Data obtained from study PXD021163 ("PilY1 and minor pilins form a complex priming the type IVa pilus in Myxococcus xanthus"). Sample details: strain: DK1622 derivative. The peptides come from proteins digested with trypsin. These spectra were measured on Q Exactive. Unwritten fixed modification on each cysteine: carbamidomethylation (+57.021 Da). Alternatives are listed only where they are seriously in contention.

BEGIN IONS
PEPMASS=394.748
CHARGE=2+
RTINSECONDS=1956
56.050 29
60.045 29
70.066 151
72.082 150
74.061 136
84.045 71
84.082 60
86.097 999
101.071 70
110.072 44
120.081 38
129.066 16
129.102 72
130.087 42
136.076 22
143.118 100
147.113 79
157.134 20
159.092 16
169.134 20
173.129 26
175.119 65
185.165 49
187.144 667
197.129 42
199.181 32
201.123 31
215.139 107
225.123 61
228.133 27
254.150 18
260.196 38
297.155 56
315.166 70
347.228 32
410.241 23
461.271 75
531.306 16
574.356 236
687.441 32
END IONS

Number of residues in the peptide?
Length: 7 residues.

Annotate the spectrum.
ion	m/z
S immonium	60.045
a1	74.061
K-NH3 immonium	84.082
L/I immonium	86.097
y1-H2O	129.102
y1-NH3	130.087
y1	147.113
int(SI-CO)	173.129
a2	187.144
b2-H2O	197.129
int(SI)	201.123
b2	215.139
int(IN)	228.133
y2	260.196
int(INS-H2O)	297.155
int(INS)	315.166
y3	347.228
y4	461.271
y5	574.356
y6	687.441

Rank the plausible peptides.
TLINSIK 0.99

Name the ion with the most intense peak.
m/z 86.097 = L/I immonium; the immonium ion of leucine or isoleucine.

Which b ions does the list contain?
b2.

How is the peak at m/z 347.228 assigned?
The ion y3 gives the peak at m/z 347.228; it corresponds to the last 3 residues (SIK), charge 1+.

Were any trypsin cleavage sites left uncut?
None.